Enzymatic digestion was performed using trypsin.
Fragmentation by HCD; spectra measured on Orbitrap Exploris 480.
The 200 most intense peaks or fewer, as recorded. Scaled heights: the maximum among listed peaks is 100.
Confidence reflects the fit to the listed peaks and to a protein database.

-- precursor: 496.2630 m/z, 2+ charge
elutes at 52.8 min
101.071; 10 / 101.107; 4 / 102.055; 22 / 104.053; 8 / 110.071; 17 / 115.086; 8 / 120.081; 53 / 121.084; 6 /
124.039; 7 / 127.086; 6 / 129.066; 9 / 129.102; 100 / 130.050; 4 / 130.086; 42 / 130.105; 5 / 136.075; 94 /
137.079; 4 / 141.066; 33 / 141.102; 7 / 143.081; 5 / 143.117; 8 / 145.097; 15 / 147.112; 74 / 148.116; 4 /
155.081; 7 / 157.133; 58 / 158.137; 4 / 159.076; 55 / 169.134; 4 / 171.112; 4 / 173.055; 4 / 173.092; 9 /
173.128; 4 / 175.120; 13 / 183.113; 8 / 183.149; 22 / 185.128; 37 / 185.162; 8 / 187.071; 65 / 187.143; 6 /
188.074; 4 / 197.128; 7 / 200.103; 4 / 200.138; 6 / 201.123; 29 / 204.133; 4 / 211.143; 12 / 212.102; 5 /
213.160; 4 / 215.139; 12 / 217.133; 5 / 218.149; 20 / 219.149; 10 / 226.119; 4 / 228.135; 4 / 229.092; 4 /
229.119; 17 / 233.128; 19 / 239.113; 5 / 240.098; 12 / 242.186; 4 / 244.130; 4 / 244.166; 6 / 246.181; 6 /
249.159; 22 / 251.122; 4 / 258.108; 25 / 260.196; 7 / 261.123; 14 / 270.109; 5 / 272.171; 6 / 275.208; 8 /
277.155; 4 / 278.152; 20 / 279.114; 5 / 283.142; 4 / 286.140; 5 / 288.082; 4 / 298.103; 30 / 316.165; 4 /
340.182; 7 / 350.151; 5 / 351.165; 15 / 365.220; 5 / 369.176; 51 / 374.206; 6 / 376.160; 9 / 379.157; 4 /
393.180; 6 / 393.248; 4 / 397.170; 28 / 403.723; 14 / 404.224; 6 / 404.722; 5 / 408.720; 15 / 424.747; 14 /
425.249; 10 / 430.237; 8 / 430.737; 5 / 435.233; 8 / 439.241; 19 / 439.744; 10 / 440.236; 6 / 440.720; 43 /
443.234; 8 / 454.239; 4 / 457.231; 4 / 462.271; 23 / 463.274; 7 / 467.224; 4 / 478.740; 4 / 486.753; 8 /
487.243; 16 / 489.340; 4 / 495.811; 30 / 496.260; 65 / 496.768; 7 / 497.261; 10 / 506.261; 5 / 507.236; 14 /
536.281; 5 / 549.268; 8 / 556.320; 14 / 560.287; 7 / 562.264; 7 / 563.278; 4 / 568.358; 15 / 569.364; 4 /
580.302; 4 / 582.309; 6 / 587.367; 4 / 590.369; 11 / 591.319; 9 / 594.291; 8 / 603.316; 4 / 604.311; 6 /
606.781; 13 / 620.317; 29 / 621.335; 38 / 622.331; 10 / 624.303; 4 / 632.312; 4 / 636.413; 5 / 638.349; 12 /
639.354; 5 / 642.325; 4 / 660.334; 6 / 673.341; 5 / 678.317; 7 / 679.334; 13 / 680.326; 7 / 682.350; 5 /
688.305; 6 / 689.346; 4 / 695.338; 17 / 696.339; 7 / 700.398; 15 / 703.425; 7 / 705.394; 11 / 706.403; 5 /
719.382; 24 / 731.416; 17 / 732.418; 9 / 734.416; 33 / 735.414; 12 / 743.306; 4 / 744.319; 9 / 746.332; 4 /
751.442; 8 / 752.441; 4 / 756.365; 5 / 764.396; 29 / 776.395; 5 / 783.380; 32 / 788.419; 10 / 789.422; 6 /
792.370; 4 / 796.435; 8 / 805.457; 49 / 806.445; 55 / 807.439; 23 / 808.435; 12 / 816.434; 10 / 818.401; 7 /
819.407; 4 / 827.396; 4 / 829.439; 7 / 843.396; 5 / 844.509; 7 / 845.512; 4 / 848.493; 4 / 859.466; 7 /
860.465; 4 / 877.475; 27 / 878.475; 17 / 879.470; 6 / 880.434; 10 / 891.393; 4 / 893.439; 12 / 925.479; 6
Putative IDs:
1. GEALNNFVK (highly likely, 95%)
Mods: none
Formula: C44H70N12O14
Monoisotopic mass: 990.5134 Da
Mass error: -2.0 ppm
Measured neutral mass: 990.511 Da
Marked peaks: 101.107 K immonium, 102.055 E immonium, 120.081 F immonium, 121.084 F immonium isotope, 129.102 y1-H2O, 130.086 y1-NH3, 130.105 y1-H2O isotope, 147.112 y1, 148.116 y1 isotope, 159.076 a2, 187.071 b2, 188.074 b2 isotope, 240.098 b3-H2O, 246.181 y2, 258.108 b3, 376.160 int. NNF, 393.248 y3, 467.224 b5-H2O, 496.260 precursor++, 604.311 y5-NH3, 621.335 y5, 734.416 y6, 735.414 y6 isotope, 805.457 y7, 827.396 b8-H2O
Probable co-eluting peptide: LPYLANM[Oxidation]R (2+), giving 175.120 y1, 211.143 b2, 374.206 b3, 507.236 y4, 620.317 y5, 783.380 y6, 819.407 b7, 880.434 y7